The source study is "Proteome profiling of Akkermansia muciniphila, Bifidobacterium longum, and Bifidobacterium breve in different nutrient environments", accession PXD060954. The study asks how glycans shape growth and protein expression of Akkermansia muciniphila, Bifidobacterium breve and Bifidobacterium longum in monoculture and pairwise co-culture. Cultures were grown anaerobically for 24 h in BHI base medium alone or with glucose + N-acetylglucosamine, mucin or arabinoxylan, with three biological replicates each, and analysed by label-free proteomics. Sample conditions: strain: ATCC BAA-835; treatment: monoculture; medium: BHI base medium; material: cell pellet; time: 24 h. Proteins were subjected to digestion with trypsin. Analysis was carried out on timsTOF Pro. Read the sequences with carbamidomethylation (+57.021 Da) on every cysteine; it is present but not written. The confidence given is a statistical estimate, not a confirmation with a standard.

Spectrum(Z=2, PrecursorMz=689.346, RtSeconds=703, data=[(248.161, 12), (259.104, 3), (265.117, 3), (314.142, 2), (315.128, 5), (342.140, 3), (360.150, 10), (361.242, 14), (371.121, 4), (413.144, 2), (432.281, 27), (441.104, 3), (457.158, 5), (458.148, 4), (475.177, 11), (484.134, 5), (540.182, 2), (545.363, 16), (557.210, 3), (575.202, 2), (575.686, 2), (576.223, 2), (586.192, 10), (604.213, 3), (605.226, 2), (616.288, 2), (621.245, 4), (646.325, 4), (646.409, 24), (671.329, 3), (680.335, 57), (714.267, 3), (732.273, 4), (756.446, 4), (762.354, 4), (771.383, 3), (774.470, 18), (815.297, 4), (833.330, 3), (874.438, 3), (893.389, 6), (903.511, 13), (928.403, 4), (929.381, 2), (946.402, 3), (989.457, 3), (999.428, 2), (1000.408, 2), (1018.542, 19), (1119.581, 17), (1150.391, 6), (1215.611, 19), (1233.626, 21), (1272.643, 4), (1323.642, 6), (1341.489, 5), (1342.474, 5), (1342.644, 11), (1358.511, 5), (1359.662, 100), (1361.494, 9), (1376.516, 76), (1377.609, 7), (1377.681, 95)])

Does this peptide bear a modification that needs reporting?
Modifications to report: none.

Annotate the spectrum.
248.16 → y2
259.10 → b3
342.14 → b4-H2O
360.15 → b4
361.24 → y3
432.28 → y4
458.15 → b5-NH3
475.18 → b5
545.36 → y5
576.22 → a6
604.21 → b6
646.41 → y6
680.34 → p-H2O²⁺
714.27 → b7-H2O
732.27 → b7
774.47 → y7
833.33 → b8
903.51 → y8
928.40 → b9-H2O
929.38 → b9-NH3
946.40 → b9
999.43 → b10-H2O
1000.41 → b10-NH3
1018.54 → y9
1119.58 → y10
1215.61 → y11-H2O
1233.63 → y11
1272.64 → y12-H2O
1377.68 → p

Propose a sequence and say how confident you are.
SGNTDEQTIALTK
Reliability: 0.99

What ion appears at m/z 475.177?
Ion: b5. m/z: 475.177. Corresponds to the first 5 residues (SGNTD), charge 1+.

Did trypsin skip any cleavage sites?
Missed sites: 0.

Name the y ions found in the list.
y2, y3, y4, y5, y6, y7, y8, y9, y10 and y11.

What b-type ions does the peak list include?
b3, b4, b5, b6, b7, b8 and b9.